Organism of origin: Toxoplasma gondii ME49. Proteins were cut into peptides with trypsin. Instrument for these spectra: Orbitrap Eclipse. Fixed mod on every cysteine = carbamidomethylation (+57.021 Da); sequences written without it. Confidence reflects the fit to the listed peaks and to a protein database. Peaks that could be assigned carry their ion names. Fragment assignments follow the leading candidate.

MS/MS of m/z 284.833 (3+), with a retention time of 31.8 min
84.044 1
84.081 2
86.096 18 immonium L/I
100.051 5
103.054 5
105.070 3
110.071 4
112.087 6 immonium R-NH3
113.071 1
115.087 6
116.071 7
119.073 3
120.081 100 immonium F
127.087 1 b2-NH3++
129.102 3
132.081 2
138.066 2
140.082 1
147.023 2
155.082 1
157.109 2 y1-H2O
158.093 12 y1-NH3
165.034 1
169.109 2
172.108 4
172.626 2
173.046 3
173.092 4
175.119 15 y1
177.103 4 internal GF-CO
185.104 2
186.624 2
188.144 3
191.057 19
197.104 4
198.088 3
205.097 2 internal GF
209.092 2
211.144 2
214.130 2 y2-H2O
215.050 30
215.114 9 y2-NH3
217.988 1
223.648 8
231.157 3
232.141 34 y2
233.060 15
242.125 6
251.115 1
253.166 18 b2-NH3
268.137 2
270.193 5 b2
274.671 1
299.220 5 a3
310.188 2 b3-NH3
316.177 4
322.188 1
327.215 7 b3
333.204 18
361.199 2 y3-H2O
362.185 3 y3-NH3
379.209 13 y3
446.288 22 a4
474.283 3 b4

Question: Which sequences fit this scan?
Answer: LRGFFGR - 0.99